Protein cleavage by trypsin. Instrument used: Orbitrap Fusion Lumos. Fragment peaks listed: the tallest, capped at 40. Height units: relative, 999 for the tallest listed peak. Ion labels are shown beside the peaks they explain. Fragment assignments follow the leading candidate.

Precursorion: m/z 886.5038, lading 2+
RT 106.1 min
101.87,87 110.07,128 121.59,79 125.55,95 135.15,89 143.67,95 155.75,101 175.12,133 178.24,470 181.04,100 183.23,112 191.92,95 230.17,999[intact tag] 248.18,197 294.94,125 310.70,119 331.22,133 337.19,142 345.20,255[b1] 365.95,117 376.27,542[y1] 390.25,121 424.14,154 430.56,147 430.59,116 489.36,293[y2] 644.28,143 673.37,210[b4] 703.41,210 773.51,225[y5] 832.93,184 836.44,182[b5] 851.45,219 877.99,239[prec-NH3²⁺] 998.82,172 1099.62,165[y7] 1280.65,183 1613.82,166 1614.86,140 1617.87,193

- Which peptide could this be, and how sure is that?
  [+229.1629]-DVQTYYGQVLK[+229.1629]
Confidence: secure, 99%

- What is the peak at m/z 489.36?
  m/z 489.36, ion y2, the last 2 residues (LK), charge 1+.

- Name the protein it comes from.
  Arsenite methyltransferase (AS3MT, A0ABI7W0I4), residues 12 to 22.